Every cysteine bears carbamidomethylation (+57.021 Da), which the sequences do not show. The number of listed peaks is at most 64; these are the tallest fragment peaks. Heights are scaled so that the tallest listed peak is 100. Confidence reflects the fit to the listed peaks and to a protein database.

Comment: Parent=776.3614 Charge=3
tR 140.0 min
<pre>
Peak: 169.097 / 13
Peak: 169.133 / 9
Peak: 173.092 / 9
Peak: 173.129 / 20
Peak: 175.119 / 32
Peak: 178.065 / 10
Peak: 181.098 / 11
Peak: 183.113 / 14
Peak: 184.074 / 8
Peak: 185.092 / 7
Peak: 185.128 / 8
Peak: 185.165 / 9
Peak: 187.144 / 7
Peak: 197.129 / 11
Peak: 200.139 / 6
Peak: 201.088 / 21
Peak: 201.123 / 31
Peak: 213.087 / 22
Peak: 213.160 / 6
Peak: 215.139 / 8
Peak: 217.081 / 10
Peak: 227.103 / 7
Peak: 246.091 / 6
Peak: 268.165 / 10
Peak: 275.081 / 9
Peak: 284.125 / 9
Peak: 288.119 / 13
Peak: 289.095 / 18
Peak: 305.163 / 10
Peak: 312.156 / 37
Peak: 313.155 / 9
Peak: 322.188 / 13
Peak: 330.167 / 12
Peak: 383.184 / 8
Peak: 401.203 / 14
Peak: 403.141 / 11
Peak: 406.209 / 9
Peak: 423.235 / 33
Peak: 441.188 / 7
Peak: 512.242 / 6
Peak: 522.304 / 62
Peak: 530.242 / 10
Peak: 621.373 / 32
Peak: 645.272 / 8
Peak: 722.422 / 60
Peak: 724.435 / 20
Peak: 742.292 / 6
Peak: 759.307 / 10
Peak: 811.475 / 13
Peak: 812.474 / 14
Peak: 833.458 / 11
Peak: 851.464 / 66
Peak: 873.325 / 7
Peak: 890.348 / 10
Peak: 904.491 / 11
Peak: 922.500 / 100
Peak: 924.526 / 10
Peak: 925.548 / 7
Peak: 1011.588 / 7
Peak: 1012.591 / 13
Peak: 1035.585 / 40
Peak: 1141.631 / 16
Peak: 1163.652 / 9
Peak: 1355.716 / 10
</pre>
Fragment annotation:
- EA-CO internal, 173.09
- a2, 173.13
- y1, 175.12
- b2-H2O, 183.11
- LA internal, 185.13
- EA internal, 201.09
- b2, 201.12
- SE internal, 217.08
- NM internal, 246.09
- NC internal, 275.08
- SEA internal, 288.12
- CQ internal, 289.10
- y2-NH3, 305.16
- b3-H2O, 312.16
- y2, 322.19
- b3, 330.17
- b4, 401.20
- NCQ internal, 403.14
- y3-NH3, 406.21
- y3, 423.24
- b5-H2O, 512.24
- y4, 522.30
- b5, 530.24
- y5, 621.37
- b6, 645.27
- y6, 722.42
- b7-NH3, 742.29
- y7-H2O, 833.46
- y7, 851.46
- b8-NH3, 873.33
- b8, 890.35
- y8-H2O, 904.49
- y8, 922.50
- y9, 1035.59
- y10, 1163.65
Likeliest peptide: LSEAEDNMNCQLAETVVTFR [99%]
Modifications: only the fixed ones | Elemental formula: C96H155N27O36S2 | Calculated monoisotopic mass: 2326.0569 Da | Matched intensity: 72% | Cleavages seen: 16 of 19 | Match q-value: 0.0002 | Protein match: Small nuclear ribonucleoprotein Sm D3 (snr-1, Q17348) | Protein's organism: Caenorhabditis elegans | Residues the ladder does not order: L1-S2, N7-M8, N9-C10

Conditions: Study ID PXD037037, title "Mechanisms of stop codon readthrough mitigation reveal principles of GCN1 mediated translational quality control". The study's record names Caenorhabditis elegans and Homo sapiens. The protease here was trypsin. The instrument was Q Exactive HF, and the fragmentation method was HCD.